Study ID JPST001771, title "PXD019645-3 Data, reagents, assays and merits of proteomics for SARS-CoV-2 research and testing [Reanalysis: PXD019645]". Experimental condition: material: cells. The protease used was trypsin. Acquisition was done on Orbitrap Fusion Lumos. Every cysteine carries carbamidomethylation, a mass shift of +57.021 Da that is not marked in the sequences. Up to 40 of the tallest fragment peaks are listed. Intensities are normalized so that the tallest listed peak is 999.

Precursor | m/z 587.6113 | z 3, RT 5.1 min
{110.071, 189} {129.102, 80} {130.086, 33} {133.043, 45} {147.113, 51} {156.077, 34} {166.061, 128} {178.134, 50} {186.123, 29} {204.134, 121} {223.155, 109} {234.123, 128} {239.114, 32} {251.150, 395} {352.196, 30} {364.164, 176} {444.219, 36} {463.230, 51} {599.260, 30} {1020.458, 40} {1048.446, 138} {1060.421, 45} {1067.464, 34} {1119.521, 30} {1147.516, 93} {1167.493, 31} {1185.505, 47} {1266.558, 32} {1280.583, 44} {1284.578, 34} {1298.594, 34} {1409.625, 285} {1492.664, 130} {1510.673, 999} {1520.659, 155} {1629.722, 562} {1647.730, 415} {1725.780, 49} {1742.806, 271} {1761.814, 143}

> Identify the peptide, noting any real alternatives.
LHTGERPFACEVCGK
Estimated confidence: confident

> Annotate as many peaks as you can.
y1	147.113
y2	204.134
y3	364.164
y4	463.230
y9	1067.464
y12	1409.625
y13	1510.673
y14	1647.730
b2	251.150
b3	352.196
b11	1298.594
y1-H2O	129.102
y1-NH3	130.086
y2-H2O	186.123
y13-H2O	1492.664
y14-H2O	1629.722
b11-H2O	1280.583
a2	223.155
int HT	239.114
int TGER	444.219
H immonium	110.071
C(cam) immonium	133.043